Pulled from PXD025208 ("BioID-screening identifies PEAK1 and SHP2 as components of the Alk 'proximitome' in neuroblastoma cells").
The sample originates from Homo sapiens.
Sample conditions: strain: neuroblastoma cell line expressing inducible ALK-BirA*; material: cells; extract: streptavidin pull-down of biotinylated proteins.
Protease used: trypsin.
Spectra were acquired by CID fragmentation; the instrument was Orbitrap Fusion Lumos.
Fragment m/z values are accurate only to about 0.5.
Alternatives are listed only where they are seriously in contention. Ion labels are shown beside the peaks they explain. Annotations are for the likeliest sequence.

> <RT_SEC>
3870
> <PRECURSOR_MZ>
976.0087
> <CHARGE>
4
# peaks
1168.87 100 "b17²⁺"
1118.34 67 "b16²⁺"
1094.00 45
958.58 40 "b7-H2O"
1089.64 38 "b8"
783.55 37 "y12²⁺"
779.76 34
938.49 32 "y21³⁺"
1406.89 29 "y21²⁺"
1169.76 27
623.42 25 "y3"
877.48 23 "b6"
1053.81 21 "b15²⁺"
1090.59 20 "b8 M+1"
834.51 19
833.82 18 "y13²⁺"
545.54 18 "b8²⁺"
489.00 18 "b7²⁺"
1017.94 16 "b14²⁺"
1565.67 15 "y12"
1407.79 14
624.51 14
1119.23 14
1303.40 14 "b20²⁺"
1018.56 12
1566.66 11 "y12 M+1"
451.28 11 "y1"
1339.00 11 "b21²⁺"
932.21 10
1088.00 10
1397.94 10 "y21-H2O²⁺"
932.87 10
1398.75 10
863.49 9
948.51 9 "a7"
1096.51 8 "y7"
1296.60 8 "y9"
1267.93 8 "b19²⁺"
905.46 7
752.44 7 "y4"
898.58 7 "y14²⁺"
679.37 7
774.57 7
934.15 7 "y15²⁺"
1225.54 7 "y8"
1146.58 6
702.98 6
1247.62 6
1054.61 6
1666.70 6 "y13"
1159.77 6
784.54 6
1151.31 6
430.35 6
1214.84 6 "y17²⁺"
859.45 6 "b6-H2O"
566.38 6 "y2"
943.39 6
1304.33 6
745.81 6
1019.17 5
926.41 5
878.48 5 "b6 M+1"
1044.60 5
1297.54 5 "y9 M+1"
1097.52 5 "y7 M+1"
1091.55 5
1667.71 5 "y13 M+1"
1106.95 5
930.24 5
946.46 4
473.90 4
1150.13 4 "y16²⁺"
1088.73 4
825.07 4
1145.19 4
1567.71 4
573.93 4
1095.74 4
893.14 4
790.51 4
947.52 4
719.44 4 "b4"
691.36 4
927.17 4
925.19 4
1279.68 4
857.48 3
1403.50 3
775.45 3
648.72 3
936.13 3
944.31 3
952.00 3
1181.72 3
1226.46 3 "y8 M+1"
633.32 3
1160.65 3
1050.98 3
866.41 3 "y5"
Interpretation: (+304.21)-VTVDTGVIPASEEK(+304.21)AETPTAAEDDNEGDK(+304.21) (confidence 0.99)
Modified residues: a TMTpro tag on the N-terminus, a TMTpro tag on K14 and a TMTpro tag on K29 | Elemental formula: C147[13C]21H273N35[15N]6O63 | Mass error: +2.9 ppm | Explained intensity: 61% | Measured neutral mass: 3900.006 Da